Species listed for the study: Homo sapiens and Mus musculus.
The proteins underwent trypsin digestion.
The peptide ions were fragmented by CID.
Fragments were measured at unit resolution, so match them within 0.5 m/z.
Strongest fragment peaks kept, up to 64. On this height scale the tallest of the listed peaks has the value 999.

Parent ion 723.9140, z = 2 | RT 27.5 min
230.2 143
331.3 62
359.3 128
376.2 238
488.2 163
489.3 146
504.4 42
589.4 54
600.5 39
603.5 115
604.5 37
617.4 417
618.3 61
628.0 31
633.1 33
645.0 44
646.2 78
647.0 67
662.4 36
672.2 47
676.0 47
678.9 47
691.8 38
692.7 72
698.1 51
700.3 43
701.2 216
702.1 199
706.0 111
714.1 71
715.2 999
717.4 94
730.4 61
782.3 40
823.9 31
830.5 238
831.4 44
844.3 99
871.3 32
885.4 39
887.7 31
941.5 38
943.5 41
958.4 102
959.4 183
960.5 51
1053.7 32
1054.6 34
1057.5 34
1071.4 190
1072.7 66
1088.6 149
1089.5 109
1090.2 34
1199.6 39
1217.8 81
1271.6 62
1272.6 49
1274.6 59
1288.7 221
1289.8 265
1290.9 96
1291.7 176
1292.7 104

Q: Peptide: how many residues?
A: It contains 8 residues.

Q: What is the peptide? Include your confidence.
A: (tmt)-EEEINNLK(tmt) [confident, 98%]

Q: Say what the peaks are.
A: 376.2 [y1], 603.5 [y3], 717.4 [y4], 830.5 [y5], 959.4 [y6], 1088.6 [y7], 488.2 [b2], 617.4 [b3], 730.4 [b4], 844.3 [b5], 958.4 [b6], 1071.4 [b7], 700.3 [y4-NH3], 1054.6 [b7-NH3], 331.3 [a1], 589.4 [a3], 715.2 [prec-H2O++], 604.5 [y3 isotope], 618.3 [b3 isotope], 831.4 [y5 isotope], 960.5 [y6 isotope], 1089.5 [y7 isotope]

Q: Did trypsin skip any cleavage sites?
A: No missed sites.

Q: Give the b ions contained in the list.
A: b2, b3, b4, b5, b6 and b7.

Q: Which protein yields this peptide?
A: Rho-associated protein kinase 1 (Rock1, P70335, Mus musculus), residues 978 to 985 (other genes whose proteins hold it: 1).

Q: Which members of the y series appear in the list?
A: y1, y3, y4, y5, y6 and y7.